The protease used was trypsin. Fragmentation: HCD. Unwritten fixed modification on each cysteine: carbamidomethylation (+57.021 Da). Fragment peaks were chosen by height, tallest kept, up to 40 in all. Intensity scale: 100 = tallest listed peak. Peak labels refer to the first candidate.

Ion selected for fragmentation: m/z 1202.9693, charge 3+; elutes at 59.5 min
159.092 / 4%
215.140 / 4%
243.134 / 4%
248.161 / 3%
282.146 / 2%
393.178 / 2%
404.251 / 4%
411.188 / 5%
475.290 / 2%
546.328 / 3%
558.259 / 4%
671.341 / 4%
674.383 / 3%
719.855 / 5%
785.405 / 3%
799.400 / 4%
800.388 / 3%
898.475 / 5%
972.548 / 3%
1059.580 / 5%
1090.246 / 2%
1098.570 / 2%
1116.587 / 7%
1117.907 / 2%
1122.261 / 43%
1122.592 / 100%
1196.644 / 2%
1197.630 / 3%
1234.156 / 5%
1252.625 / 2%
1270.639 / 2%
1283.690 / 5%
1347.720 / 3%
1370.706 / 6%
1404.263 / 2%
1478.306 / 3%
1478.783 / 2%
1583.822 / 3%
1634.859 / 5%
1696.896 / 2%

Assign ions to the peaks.
1122.59 b10-H2O | 1122.26 y33^3 | 1370.71 y15 | 411.19 internal PPSE | 1283.69 y14 | 1059.58 y12 | 1234.16 y25^2 | 215.14 a2 | 404.25 y4 | 243.13 b2 | 558.26 internal PPSEF | 159.09 W immonium | 671.34 internal PPSEFL | 1347.72 y27^2 | 972.55 y11 | 248.16 y2 | 674.38 y7 | 546.33 y6 | 1583.82 y17 | 800.39 b7 | 475.29 y5 | 1196.64 y13 | 1404.26 y28^2 | 1696.90 y18 | 282.15 internal PPS

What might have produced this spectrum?
  ELPPSEFLQVAEATWLVLNVSSHSGAAVQAAGVTK, probability 99%